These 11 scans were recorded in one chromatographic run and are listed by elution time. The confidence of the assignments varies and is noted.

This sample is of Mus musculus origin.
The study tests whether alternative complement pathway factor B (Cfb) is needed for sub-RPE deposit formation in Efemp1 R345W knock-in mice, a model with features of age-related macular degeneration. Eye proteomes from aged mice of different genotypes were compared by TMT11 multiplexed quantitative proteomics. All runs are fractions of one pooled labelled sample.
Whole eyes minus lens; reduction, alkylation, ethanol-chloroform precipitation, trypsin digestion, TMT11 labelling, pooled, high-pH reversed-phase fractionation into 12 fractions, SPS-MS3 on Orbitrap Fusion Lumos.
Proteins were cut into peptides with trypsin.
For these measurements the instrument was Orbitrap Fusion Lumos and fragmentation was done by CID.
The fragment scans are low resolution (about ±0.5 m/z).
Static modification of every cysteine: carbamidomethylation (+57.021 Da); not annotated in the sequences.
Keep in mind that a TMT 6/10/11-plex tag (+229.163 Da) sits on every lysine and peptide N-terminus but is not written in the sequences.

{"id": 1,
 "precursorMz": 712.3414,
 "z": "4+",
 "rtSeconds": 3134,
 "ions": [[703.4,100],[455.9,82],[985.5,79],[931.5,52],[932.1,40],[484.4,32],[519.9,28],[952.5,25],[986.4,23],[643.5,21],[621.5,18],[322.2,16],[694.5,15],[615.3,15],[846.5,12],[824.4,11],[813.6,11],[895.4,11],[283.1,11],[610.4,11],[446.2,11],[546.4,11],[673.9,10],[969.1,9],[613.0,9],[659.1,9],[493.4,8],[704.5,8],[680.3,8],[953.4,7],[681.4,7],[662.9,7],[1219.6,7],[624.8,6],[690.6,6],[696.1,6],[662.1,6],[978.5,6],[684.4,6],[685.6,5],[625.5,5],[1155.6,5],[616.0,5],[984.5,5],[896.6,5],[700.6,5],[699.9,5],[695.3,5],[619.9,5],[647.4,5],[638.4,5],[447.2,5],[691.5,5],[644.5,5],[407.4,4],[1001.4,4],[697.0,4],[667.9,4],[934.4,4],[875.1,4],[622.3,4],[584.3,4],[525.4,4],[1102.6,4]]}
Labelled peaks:
y3 +P[Oxidation]GK: 546.4
y4 +P: 643.5
y4++: 322.2
y5 +G: 700.6
y6 +P[Oxidation]: 813.6
y6++: 407.4
y7++ +P: 455.9
y8++ +G: 484.4
y9++ +A: 519.9
y11++ +GE: 613.0
y16++: 846.5
y17++ +G: 875.1
b5: 703.4
b8 +PGQ: 985.5
b8++: 493.4
b10 +P[Oxidation]G: 1155.6
b19++: 969.1
b22++ +PP[Oxidation]G: 1102.6
y4-H2O: 625.5
y18++ or b18-H2O++: 931.5
y4 isotope: 644.5
b5 isotope: 704.5
b8 isotope: 986.4
Top hit: GEDGDPGQP[Oxidation]GP[Oxidation]P[Oxidation]GPSGEAGPP[Oxidation]GPP[Oxidation]GK (0.45); GEDGDPGQP[Oxidation]GPP[Oxidation]GP[Oxidation]SGEAGPP[Oxidation]GPP[Oxidation]GK (0.15)
These differ only in where the modification sits.
Precursor neutral mass: 2845.336 Da

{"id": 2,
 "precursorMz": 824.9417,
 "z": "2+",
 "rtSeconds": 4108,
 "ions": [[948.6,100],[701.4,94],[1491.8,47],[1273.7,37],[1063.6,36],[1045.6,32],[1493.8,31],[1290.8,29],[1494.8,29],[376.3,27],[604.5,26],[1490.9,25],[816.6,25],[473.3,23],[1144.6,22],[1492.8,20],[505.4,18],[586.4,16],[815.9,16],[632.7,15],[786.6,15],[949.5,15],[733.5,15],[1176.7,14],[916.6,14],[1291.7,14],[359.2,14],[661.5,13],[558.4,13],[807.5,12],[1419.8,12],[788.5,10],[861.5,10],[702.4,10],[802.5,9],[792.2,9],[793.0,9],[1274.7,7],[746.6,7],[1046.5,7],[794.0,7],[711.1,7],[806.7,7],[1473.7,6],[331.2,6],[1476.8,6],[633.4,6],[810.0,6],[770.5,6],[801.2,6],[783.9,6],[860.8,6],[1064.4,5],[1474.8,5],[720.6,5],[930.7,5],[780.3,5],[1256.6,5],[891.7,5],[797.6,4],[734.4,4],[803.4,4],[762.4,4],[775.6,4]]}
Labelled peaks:
y1 +K: 376.3
y2 +E: 505.4
y3 +V: 604.5
y4 +E: 733.5
y5 +Q: 861.5
y6 +S: 948.6
y7 +N[Deamidated]: 1063.6
y8 +I: 1176.7
y9 +N: 1290.8
b1 +E: 359.2
b2 +N: 473.3
b3 +I: 586.4
b4 +N[Deamidated]: 701.4
b5 +S: 788.5
b6 +Q: 916.6
b7 +E: 1045.6
b8 +V: 1144.6
b9 +E: 1273.7
y6-H2O: 930.7
b5-H2O: 770.5
b9-NH3: 1256.6
a1: 331.2
a3: 558.4
precursor-H2O++: 815.9
b4 isotope: 702.4
y4 isotope: 734.4
y6 isotope: 949.5
y7 isotope: 1064.4
b9 isotope: 1274.7
y9 isotope: 1291.7
Top hit: ENIN[Deamidated]SQEVEK (0.99)
Precursor error: -2.0 ppm
Share of listed intensity explained: 63%
Species: Mus musculus
Precursor neutral mass: 1647.869 Da

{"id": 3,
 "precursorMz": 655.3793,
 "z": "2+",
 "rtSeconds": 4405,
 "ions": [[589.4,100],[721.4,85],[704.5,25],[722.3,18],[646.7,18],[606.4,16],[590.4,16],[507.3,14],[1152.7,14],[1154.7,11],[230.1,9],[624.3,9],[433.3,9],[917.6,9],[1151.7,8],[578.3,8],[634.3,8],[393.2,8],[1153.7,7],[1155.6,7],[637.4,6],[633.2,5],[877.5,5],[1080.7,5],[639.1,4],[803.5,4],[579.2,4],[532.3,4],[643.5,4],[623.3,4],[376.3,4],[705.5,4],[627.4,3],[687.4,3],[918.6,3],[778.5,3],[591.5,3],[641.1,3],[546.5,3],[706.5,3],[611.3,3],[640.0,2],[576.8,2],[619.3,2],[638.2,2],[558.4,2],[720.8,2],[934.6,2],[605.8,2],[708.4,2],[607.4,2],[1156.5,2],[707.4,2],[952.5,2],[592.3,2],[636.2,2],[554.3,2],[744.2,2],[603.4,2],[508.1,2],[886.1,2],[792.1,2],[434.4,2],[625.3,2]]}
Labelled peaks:
y1 +K: 376.3
y2 +G: 433.3
y3 +V: 532.3
y4 +G: 589.4
y5 +N[Deamidated]: 704.5
y6 +V: 803.5
y7 +N: 917.6
b1 +Y: 393.2
b2 +N: 507.3
b3 +V: 606.4
b4 +N[Deamidated]: 721.4
b5 +G: 778.5
b6 +V: 877.5
b7 +G: 934.6
y5-NH3: 687.4
a3: 578.3
precursor-H2O++: 646.7
y2 isotope: 434.4
b2 isotope: 508.1
y4 isotope: 590.4
b3 isotope: 607.4
y5 isotope: 705.5
b4 isotope: 722.3
y7 isotope: 918.6
Top hit: YNVN[Deamidated]GVGK (0.99)
Precursor error: -0.2 ppm
Share of listed intensity explained: 69%
Species: Mus musculus
Precursor neutral mass: 1308.744 Da

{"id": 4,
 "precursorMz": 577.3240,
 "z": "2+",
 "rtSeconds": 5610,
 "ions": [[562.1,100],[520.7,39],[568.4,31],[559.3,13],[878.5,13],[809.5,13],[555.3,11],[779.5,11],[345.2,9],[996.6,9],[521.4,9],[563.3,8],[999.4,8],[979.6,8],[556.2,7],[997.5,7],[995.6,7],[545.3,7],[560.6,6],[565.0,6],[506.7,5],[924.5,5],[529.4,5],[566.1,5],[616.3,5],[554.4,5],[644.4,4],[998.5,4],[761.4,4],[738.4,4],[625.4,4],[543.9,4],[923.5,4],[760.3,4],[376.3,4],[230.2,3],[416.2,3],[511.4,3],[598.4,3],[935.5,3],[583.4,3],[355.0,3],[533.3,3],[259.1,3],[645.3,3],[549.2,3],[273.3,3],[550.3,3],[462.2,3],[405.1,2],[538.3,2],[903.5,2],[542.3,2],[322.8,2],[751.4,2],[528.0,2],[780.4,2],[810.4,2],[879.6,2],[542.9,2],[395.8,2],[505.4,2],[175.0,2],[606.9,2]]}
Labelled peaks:
y1 +R: 175.0
y4 +YVT: 538.3
y5 +S: 625.4
y6 +L: 738.4
y7 +A: 809.5
b1 +D: 345.2
b2 +A: 416.2
b3 +L: 529.4
b4 +S: 616.3
b5 +Y: 779.5
b6 +V: 878.5
b7 +T: 979.6
y2-NH3: 259.1
b3-H2O: 511.4
b4-H2O: 598.4
b5-H2O: 761.4
a5: 751.4
precursor-H2O++: 568.4
b5 isotope: 780.4
y7 isotope: 810.4
b6 isotope: 879.6
Top hit: DALSYVTR (0.99)
Precursor error: -0.6 ppm
Share of listed intensity explained: 29%
Species: Mus musculus
Precursor neutral mass: 1152.633 Da

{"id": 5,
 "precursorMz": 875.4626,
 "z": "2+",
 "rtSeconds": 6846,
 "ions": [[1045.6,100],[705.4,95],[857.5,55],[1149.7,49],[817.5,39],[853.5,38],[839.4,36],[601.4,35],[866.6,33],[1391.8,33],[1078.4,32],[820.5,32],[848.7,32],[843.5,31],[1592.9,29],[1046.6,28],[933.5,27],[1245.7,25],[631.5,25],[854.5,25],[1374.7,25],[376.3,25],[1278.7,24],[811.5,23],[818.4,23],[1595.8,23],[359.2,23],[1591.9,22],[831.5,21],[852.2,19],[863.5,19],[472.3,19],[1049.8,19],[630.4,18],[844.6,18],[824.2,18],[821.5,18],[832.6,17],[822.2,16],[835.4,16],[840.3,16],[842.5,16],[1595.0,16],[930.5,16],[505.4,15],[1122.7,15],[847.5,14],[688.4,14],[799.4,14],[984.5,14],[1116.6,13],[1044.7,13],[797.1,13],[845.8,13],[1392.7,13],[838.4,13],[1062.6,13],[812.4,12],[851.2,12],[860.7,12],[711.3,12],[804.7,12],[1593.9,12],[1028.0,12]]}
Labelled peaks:
y1 +K: 376.3
y2 +Q[Deamidated]: 505.4
y4 +AE: 705.4
y5 +D: 820.5
y6 +L: 933.5
y7 +E: 1062.6
y8 +S: 1149.7
y9 +E: 1278.7
y10 +L: 1391.8
b1 +E: 359.2
b2 +L: 472.3
b3 +E: 601.4
b4 +S: 688.4
b5 +E: 817.5
b6 +L: 930.5
b7 +D: 1045.6
b8 +A: 1116.6
b9 +E: 1245.7
b10 +Q[Deamidated]: 1374.7
b5-H2O: 799.4
precursor-H2O++: 866.6
b5 isotope: 818.4
y5 isotope: 821.5
b7 isotope: 1046.6
y10 isotope: 1392.7
Top hit: ELESELDAEQ[Deamidated]K (0.99)
Precursor error: +1.2 ppm
Share of listed intensity explained: 49%
Species: Mus musculus
Precursor neutral mass: 1748.911 Da

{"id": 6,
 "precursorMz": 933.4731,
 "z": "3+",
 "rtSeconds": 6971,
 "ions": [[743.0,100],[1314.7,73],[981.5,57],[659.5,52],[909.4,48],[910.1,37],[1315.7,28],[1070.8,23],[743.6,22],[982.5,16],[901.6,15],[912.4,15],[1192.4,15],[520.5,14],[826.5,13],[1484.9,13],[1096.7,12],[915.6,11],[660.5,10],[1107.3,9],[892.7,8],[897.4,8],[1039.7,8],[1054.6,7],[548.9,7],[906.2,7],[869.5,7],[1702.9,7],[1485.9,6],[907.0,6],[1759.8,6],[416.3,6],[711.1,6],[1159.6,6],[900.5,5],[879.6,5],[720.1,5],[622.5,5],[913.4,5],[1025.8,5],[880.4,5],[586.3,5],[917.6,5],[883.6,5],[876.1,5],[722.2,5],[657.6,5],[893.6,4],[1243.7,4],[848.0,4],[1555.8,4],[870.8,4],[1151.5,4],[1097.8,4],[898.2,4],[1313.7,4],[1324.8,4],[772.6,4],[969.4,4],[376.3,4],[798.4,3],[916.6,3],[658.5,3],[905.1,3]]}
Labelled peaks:
y1 +K: 376.3
y4 +P[Oxidation]GI: 659.5
y5 +L: 772.6
y8 +PP[Oxidation]G: 1039.7
y8++: 520.5
y9 +G: 1096.7
y9++: 548.9
y10 +M[Oxidation]: 1243.7
y10++: 622.5
y13 +P[Oxidation]GA: 1484.9
y16++ +P[Oxidation]GY: 909.4
y20++: 1107.3
y22++ +P[Oxidation]G: 1192.4
b2 +GE: 416.3
b4 +P[Oxidation]G: 586.3
b8: 981.5
b10 +P[Oxidation]G: 1151.5
b14: 1555.8
b15 +M[Oxidation]: 1702.9
b16 +G: 1759.8
b16++: 880.4
b20++: 1070.8
y13++ or b13++: 743.0
b11 or y11: 1314.7
y4 isotope: 660.5
b8 isotope: 982.5
y9 isotope: 1097.8
y13 isotope: 1485.9
Top hit: GEP[Oxidation]GPP[Oxidation]GQP[Oxidation]GYP[Oxidation]GAM[Oxidation]GPP[Oxidation]GLP[Oxidation]GIK (0.65)
Precursor neutral mass: 2797.397 Da

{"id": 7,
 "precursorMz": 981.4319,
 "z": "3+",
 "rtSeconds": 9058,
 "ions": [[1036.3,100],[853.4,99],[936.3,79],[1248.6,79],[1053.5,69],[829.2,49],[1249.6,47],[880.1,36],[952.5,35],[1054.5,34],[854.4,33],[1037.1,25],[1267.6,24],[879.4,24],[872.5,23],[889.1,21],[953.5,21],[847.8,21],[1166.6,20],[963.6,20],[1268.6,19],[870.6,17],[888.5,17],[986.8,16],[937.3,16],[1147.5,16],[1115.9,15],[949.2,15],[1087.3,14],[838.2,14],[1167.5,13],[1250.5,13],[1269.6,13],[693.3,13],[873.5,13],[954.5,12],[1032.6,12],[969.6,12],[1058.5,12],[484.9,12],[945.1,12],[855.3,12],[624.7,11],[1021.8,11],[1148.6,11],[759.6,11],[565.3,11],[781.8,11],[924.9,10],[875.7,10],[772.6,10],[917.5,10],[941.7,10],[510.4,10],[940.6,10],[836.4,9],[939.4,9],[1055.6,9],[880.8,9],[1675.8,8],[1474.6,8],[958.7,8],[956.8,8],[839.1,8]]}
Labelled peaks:
y4: 565.3
y5 +Q: 693.3
y6 +C: 853.4
y7 +V: 952.5
y8 +T: 1053.5
y9 +L: 1166.6
y10 +T: 1267.6
y14++: 847.8
b5: 759.6
b6 +L: 872.5
b7 +C: 1032.6
b8 +D: 1147.5
b9 +T: 1248.6
b11 +PE: 1474.6
b13++ +SL: 838.2
b14++ +T: 888.5
b15++ +L: 945.1
y6-NH3: 836.4
y14-H2O: 1675.8
b12-H2O++: 772.6
b13-H2O++: 829.2
b15-H2O++: 936.3
b16-H2O++: 986.8
b17-H2O++: 1036.3
y6 isotope: 854.4
b6 isotope: 873.5
y7 isotope: 953.5
y8 isotope: 1054.5
y9 isotope: 1167.5
b9 isotope: 1249.6
y10 isotope: 1268.6
Top hit: DNQDGLCDTPESLTLTVCQCDDR as its M+1 isotope (0.99)
Share of listed intensity explained: 68%
Species: Mus musculus
Precursor neutral mass: 2941.274 Da (M+1 peak)

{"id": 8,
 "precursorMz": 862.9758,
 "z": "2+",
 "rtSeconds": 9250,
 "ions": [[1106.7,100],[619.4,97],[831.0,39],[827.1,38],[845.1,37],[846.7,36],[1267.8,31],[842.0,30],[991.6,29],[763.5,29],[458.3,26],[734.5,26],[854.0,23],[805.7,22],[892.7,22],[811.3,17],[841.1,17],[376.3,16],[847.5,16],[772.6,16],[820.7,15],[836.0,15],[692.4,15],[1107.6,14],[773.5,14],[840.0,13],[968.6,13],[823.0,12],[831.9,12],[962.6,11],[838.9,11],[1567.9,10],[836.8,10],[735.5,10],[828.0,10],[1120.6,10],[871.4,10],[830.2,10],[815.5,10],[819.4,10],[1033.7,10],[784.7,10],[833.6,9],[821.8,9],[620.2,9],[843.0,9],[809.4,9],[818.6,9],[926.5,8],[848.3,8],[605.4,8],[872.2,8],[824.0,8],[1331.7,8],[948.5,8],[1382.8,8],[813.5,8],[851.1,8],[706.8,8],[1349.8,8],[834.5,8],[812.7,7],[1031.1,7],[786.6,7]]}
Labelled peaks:
y1 +K: 376.3
y4 +GSV: 619.4
y5 +N[Deamidated]: 734.5
y7 +VE: 962.6
y8 +A: 1033.7
y9 +S: 1120.6
y10 +F: 1267.8
y11 +D: 1382.8
b2 +LD: 458.3
b3 +F: 605.4
b4 +S: 692.4
b5 +A: 763.5
b7 +VE: 991.6
b8 +N[Deamidated]: 1106.7
b11 +GSV: 1349.8
b11-H2O: 1331.7
precursor-H2O++: 854.0
y4 isotope: 620.2
b8 isotope: 1107.6
Top hit: LDFSAVEN[Deamidated]GSVK (0.90); LDFSAEVN[Deamidated]GSVK (0.05)
Two adjacent residues could be the other way round.
Precursor error: -1.6 ppm
Share of listed intensity explained: 43%
Species: Mus musculus
Precursor neutral mass: 1723.937 Da

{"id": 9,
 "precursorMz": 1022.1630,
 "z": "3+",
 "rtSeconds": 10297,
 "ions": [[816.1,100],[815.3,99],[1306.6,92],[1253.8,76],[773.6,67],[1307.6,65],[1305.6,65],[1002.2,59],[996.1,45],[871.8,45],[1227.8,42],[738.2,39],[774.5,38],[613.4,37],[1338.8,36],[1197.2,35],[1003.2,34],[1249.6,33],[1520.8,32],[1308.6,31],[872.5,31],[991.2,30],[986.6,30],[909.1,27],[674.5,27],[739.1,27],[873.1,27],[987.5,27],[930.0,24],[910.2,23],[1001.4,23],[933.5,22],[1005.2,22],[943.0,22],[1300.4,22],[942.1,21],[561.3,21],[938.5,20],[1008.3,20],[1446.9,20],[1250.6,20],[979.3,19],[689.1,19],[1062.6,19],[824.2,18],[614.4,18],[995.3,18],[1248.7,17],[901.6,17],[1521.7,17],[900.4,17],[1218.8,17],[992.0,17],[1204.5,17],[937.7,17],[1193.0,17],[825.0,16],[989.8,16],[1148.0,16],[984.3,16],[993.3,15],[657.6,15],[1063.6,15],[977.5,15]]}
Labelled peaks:
y5: 561.3
y6 +L: 674.5
y7 +V: 773.6
y8 +C: 933.5
y9 +E: 1062.6
y11 +GE: 1248.7
y12 +G: 1305.6
b3 +FVH: 613.4
b10++: 738.2
b12++ +AT: 824.2
b14++ +IG: 909.1
b15++ +G: 937.7
b16++ +E: 1002.2
b3 isotope: 614.4
y7 isotope: 774.5
y9 isotope: 1063.6
Top hit: FVHPCTQM[Oxidation]EVATIGGEECVLGLTDR (0.45); FVHP[Oxidation]CTQMEVATIGGEECVLGLTDR (0.25)
These differ only in where the modification sits.
Precursor neutral mass: 3063.467 Da

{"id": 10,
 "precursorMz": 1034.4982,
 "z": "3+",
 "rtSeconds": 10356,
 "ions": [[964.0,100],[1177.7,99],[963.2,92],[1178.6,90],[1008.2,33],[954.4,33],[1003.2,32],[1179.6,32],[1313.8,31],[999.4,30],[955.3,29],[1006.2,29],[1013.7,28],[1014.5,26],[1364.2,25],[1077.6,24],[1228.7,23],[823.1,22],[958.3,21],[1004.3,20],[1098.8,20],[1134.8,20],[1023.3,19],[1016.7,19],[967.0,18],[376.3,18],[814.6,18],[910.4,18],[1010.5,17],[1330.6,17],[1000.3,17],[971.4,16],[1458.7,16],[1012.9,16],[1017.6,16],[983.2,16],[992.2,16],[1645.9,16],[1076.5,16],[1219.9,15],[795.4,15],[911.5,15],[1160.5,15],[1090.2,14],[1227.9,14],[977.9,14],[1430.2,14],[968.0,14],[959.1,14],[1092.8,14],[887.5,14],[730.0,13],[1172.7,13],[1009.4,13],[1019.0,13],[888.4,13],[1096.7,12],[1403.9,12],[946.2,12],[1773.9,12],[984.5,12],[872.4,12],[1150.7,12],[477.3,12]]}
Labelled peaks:
y1 +K: 376.3
y2 +T: 477.3
y5 +M[Oxidation]GN: 795.4
y6 +D: 910.4
y14++: 963.2
y15++ +T: 1013.7
y17++ +QW[Trp->Kynurenin]: 1172.7
b7: 1076.5
b8 +T: 1177.7
b10 +PE: 1403.9
b12++ +QI: 823.1
b14++ +QC: 967.0
b16++ +MQ: 1096.7
b18++ +DM[Oxidation]: 1227.9
b8-NH3: 1160.5
b8 isotope: 1178.6
Top hit: SVNLDQW[Trp->Kynurenin]TPEQIQCMQDM[Oxidation]GNTK (0.30)
Precursor neutral mass: 3100.473 Da

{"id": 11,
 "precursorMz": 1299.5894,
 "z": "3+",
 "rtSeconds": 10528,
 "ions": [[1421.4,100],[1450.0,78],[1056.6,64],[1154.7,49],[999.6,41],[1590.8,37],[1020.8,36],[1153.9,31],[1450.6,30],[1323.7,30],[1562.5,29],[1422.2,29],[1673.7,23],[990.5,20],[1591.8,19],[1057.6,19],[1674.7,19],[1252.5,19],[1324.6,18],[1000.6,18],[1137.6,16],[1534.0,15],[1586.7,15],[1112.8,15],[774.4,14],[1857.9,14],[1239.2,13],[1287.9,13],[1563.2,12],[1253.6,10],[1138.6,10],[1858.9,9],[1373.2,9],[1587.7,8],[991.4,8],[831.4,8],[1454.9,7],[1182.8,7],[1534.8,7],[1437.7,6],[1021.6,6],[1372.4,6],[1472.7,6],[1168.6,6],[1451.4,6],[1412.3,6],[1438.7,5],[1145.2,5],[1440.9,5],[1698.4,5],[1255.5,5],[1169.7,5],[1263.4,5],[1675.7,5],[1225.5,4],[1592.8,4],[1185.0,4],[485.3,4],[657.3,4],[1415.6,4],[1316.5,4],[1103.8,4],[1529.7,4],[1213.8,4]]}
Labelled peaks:
y5: 657.3
y8 +GFE: 990.5
y9 +F: 1137.6
y10 +D: 1252.5
y11 +Y: 1415.6
y12 +G: 1472.7
y13 +G: 1529.7
y14 +G: 1586.7
y15 +S: 1673.7
y19++: 1020.8
y22++ +PP[Oxidation]G: 1153.9
y23++ +G: 1182.8
y24++ +P[Oxidation]: 1239.2
y25++ +P: 1287.9
y28++ +PP[Oxidation]G: 1421.4
y29++ +G: 1450.0
y31++ +PA: 1534.0
y32++ +G: 1562.5
b6: 774.4
b7 +G: 831.4
b9 +PA: 999.6
b10 +G: 1056.6
b13 +PP[Oxidation]G: 1323.7
b16 +PP[Oxidation]G: 1590.8
b19 +PP[Oxidation]G: 1857.9
b23++: 1112.8
y22-H2O++: 1145.2
y28-H2O++: 1412.3
y8 isotope: 991.4
b9 isotope: 1000.6
b10 isotope: 1057.6
y9 isotope: 1138.6
y10 isotope: 1253.6
b13 isotope: 1324.6
y14 isotope: 1587.7
b16 isotope: 1591.8
y15 isotope: 1674.7
b19 isotope: 1858.9
Top hit: GSQGSQGPAGPP[Oxidation]GPP[Oxidation]GPP[Oxidation]GPP[Oxidation]GVSGGGYDFGFEGDFYR (0.45); GSQGSQGPAGP[Oxidation]PGPP[Oxidation]GPP[Oxidation]GPP[Oxidation]GVSGGGYDFGFEGDFYR (0.10)
These differ only in where the modification sits.
Precursor neutral mass: 3895.746 Da